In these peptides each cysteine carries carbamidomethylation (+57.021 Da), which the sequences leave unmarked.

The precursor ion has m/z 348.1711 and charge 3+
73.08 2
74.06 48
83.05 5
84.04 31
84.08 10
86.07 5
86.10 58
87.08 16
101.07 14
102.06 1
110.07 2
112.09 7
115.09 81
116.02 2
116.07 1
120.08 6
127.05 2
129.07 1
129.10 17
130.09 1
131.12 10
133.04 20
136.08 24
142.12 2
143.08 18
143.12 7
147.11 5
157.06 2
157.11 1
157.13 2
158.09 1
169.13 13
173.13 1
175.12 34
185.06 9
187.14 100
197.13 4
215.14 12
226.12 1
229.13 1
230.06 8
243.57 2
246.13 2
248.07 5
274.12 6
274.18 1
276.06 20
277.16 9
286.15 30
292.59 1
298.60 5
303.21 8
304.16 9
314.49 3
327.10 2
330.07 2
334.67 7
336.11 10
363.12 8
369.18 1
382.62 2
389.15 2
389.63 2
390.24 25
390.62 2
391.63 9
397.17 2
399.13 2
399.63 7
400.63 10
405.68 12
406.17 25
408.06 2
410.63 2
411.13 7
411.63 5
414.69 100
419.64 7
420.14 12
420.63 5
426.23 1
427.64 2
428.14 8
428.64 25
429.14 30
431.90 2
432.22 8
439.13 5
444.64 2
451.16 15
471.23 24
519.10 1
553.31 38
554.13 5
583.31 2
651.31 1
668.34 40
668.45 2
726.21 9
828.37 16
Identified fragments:
74.06	a(1)
84.08	imm K-NH3
86.10	imm L/I
112.09	imm R-NH3
133.04	imm C(cam)
136.08	imm Y
157.11	y(1)-H2O
158.09	y(1)-NH3
175.12	y(1)
187.14	a(2)
197.13	b(2)-H2O
215.14	b(2)
246.13	int(LC-CO)
248.07	int(CD-CO)
274.12	int(LC)
276.06	int(CD)
277.16	y(4) 2+
303.21	y(2)
314.49	y(7) 3+
334.67	y(5) 2+
389.15	int(LCD)
390.24	y(3)
405.68	y(6)-H2O 2+
406.17	y(6)-NH3 2+
414.69	y(6) 2+
439.13	int(CDY)
471.23	y(7) 2+
553.31	y(4)
651.31	y(5)-NH3
668.34	y(5)
828.37	y(6)
Candidate peptides:
1) TLCDYSKR | confident, 99%
Modified residues: only the fixed ones; Elemental formula: C43H71N13O15S; Mass error: +0.1 ppm; Share of listed intensity explained: 56%; Bond coverage: 7 of 7; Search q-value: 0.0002; Protein match: Protein arginine N-methyltransferase 5 (PRMT5, O14744); Protein positions: 194-201; Organism: Homo sapiens; Observed mass: 1041.491 Da; Order taken from the database: none

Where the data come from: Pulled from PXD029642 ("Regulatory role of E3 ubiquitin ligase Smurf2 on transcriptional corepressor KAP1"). Sampled organism(s): Homo sapiens. The sample: strain: HEK293T; material: cells; genotype: FLAG-KAP1 overexpression. Protease for the digest: trypsin. Instrument: Q Exactive, HCD.